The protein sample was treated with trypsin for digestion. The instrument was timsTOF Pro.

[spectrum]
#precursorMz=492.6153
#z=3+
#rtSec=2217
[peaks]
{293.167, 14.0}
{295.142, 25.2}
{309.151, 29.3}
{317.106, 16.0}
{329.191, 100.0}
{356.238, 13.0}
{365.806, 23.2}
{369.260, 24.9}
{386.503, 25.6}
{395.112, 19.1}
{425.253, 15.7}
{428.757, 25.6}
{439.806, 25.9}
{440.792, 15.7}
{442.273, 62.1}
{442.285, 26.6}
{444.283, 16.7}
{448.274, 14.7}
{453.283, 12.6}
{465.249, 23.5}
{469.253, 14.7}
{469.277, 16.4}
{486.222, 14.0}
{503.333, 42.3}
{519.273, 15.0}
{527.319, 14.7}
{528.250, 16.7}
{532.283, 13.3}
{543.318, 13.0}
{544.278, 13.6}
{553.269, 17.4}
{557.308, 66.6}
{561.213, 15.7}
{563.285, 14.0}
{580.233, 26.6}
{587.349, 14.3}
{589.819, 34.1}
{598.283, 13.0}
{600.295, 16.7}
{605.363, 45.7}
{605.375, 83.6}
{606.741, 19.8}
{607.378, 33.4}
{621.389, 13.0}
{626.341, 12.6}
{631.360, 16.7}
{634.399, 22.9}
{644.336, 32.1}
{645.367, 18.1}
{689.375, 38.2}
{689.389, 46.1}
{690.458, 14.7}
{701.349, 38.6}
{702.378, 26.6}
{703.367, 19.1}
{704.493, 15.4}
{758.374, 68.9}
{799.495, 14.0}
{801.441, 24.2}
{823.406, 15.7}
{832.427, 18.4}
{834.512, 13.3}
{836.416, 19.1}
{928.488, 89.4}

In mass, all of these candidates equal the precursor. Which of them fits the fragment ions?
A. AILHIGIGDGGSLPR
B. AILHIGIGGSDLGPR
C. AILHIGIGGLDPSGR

Choice B (AILHIGIGGSDLGPR).

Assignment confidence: 99%
Annotation: int(GGSD) (317.106), y3 (329.191), y4-NH3 (425.253), y4 (442.273), y5 (557.308), y12 2+ (589.819), b6 (605.375), y6 (644.336), y7 (701.349), y8 (758.374), y10 (928.488)